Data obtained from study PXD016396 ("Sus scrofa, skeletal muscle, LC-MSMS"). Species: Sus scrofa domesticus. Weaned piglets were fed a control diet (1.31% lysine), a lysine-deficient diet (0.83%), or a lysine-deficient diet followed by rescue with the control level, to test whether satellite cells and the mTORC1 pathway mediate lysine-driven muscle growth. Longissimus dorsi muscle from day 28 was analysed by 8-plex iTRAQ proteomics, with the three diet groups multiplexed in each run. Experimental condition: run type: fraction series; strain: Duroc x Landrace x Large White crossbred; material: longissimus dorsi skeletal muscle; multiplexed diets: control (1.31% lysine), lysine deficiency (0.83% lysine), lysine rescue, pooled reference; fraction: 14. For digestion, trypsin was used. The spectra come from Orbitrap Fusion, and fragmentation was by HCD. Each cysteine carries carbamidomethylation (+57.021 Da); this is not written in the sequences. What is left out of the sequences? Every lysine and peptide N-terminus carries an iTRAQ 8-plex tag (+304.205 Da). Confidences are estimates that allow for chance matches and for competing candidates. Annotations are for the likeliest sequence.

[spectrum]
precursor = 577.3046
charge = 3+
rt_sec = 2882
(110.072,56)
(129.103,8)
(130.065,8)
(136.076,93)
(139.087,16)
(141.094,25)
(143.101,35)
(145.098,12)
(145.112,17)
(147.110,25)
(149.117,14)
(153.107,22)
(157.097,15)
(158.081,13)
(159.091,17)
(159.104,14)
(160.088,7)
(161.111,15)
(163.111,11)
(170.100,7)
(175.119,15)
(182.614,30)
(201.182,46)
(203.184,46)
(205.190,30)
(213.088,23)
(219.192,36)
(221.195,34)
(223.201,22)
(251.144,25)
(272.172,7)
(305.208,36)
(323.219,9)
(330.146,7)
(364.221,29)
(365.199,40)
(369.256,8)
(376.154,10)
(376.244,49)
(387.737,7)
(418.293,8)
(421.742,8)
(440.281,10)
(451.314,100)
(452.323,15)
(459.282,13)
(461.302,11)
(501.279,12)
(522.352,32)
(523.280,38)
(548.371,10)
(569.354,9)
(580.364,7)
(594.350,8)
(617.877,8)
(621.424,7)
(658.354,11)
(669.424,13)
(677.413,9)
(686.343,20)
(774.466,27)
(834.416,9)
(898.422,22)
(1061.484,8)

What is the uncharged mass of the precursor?
Multiplying (m/z − 1.00728) by 3 gives a neutral mass of 1728.892 Da.

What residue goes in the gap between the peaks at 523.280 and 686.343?
The residue mass of tyrosine (Y) is 163.063, which matches the gap of 163.063.

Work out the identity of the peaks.
451.31 is y1 | 522.35 is y2 | 669.42 is y3 | 376.24 is b1 | 523.28 is b2 | 686.34 is b3 | 898.42 is b5 | 1061.48 is b6 | 459.28 is b2-64 | 658.35 is a3 | 136.08 is Imm-Y | 305.21 is cleaved tag

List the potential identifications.
AM[Oxidation]YPDYFAK [0.99]

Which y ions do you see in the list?
y1, y2 and y3.

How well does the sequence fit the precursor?
We calculate m/z 577.3075, so the error is -5.0 ppm.

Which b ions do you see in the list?
b1, b2, b3, b5 and b6.

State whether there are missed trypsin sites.
No missed sites.